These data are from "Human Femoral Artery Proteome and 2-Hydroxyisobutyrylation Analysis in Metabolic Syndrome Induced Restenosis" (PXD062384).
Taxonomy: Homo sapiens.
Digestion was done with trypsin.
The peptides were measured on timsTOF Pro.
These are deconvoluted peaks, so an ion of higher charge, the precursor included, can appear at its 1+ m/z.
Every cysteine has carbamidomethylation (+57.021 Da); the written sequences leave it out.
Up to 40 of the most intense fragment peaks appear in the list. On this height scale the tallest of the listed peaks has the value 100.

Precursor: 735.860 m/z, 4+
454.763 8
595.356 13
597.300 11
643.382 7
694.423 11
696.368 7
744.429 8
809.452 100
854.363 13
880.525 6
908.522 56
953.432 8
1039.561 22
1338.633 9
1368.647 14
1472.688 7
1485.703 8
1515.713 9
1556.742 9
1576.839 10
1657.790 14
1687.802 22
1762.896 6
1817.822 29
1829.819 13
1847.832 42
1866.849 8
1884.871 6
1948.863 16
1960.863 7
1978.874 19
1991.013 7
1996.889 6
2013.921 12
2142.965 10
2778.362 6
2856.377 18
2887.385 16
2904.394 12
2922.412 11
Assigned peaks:
595.356 b5
694.423 b6 +V
809.452 b7 +D
908.522 b8 +V
454.763 b8 2+
1039.561 b9 +M
1884.871 b16
2013.921 b17 +E
2142.965 b18 +E
1866.849 b16-H2O
1996.889 b17-NH3
880.525 a8
Peptide: LVRPEVDVMCTAFHDNEETFLK[Hex]K
Certainty: 30%